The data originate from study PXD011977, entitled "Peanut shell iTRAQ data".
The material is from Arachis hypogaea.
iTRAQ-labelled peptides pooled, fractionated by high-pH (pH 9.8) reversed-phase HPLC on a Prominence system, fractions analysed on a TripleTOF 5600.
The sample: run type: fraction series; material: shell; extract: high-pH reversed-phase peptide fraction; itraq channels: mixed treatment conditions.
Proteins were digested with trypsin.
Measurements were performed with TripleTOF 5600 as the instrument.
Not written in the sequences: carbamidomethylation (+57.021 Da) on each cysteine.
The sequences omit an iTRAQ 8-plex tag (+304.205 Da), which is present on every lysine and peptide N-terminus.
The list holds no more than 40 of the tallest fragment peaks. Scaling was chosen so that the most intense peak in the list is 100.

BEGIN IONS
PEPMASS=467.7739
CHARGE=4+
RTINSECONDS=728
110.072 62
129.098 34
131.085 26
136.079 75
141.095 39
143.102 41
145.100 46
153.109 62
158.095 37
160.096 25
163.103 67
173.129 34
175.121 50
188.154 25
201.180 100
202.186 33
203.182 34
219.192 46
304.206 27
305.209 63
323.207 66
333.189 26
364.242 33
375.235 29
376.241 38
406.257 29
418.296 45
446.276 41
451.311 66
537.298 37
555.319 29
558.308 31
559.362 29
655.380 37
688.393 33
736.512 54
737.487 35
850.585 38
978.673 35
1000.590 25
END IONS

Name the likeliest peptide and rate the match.
KLQSDELATVR
Certainty: 99%
Runners-up: nothing close

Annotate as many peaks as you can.
y1-NH3 (158.095) | y1 (175.121) | intact tag (305.209) | y3 (375.235) | y4 (446.276) | y5 (559.362) | b6++ (655.380) | y6 (688.393) | b1 (737.487) | b2 (850.585) | b3 (978.673)

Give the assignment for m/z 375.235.
That's y3 at m/z 375.235, in other words the last 3 residues (TVR), charge 1+.